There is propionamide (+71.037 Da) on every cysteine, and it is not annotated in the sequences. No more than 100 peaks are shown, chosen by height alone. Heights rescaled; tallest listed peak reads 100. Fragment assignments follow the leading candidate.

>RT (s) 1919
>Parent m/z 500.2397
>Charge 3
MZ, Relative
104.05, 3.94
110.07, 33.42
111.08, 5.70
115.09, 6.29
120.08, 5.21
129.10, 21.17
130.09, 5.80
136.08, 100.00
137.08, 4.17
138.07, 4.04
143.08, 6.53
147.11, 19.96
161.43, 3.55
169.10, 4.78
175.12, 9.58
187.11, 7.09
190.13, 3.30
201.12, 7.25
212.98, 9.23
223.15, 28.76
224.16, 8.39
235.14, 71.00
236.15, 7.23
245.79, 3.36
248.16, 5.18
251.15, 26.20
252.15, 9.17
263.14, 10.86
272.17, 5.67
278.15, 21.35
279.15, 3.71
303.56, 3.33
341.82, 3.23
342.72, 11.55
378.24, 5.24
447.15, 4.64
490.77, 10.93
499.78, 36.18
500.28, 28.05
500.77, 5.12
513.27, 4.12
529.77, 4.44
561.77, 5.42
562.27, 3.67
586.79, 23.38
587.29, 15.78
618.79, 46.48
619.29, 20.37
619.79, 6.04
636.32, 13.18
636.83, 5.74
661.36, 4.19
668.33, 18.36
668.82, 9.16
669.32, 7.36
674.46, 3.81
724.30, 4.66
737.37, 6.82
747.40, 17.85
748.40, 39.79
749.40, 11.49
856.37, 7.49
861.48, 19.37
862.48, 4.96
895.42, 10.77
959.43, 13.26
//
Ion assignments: 104.05 = M immonium; 129.10 = y1-H2O; 130.09 = y1-NH3; 136.08 = Y immonium; 137.08 = Y immonium iso1; 147.11 = y1; 235.14 = a2; 236.15 = a2 iso1; 263.14 = b2; 278.15 = y2; 279.15 = y2 iso1; 529.77 = y9-CH4SO 2+; 561.77 = y9 2+; 562.27 = y9 2+ iso1; 586.79 = y10-CH4SO 2+; 618.79 = y10 2+; 619.29 = y10 2+ iso1; 619.79 = y10 2+ iso2; 636.32 = y11-CH4SO 2+; 636.83 = y11-CH4SO 2+ iso1; 668.33 = y11 2+; 668.82 = y11 2+ iso1; 669.32 = y11 2+ iso2; 724.30 = y6
Peptide call: YVNLREPSM[Oxidation]DMK
Estimated probability: 98%
Monoisotopic mass: 1497.6956 Da
Share of listed intensity explained: 49%
Cleavages seen: 6 of 11
Stretches of unproven order: L4-E6, P7-D10

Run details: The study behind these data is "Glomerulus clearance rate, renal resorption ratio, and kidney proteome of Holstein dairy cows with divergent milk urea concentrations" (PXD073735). Species of origin: Bos taurus. The sample: strain: German Holstein; material: kidney cortex and medulla; medium: total mixed ration, 15% crude protein. Cleaved with trypsin. Spectrometer: Q Exactive HF.